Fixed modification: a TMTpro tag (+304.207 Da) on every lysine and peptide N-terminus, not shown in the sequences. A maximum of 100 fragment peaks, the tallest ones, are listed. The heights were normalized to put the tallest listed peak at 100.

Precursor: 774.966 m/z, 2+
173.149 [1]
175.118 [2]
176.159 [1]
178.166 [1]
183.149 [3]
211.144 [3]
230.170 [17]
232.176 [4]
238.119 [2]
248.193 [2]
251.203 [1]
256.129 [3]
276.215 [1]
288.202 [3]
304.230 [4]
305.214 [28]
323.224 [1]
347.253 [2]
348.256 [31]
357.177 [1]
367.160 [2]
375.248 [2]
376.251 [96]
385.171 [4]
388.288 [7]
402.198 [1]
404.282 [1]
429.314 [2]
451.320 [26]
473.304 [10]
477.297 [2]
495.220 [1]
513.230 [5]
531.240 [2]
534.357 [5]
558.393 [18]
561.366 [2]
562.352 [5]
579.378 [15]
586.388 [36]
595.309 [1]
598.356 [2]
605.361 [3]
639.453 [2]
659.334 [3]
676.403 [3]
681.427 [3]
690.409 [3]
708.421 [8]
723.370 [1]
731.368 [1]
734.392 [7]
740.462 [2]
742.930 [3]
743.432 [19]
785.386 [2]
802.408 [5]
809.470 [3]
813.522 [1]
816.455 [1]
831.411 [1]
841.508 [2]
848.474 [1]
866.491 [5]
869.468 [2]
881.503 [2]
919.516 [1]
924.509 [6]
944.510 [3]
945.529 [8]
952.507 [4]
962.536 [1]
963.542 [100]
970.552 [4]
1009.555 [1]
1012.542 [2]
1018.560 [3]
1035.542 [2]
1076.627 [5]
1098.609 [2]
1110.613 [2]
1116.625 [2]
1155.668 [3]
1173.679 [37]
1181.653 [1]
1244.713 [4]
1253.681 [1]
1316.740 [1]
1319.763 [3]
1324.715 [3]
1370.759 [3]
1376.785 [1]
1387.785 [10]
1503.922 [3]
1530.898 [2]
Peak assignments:
451.320	y(1) +K
579.378	y(2) +Q
708.421	y(3) +E
809.470	y(4) +T
866.491	y(5) +G
963.542	y(6) +P
1076.627	y(7) +L
1173.679	y(8) +P
376.251	b(1) +A
473.304	b(2) +P
586.388	b(3) +L
740.462	b(5) +PG
841.508	b(6) +T
970.552	b(7) +E
1098.609	b(8) +Q
561.366	y(2)-H2O
562.352	y(2)-NH3
690.409	y(3)-H2O
848.474	y(5)-H2O
945.529	y(6)-H2O
1155.668	y(8)-H2O
348.256	a(1)
558.393	a(3)
183.149	int PL-CO
211.144	int PL
238.119	int PGT-H2O
256.129	int PGT
385.171	int PGTE
513.230	int PGTEQ
595.309	int PLPGTE
305.214	cleaved tag
Proposed sequence: APLPGTEQK, probability 0.99
Elemental formula: C57[13C]14H119N13[15N]4O20
Monoisotopic mass: 1547.9168 Da
Bonds covered: 8 of 8
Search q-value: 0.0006
Taxon: Mus musculus

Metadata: Species sampled: Mus musculus. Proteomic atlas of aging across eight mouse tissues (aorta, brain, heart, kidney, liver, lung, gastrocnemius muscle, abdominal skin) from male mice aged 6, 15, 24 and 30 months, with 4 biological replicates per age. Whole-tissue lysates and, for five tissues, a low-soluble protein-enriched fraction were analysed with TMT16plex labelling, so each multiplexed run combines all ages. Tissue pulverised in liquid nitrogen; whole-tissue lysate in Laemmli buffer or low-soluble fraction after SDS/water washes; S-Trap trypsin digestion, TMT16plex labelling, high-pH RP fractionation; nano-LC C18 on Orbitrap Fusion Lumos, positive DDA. Sample details: strain: C57BL/6J; genotype: wild type; mixed in run: ages 6, 15, 24 and 30 months. Digest: trypsin. The instrument in this experiment was Orbitrap Fusion Lumos.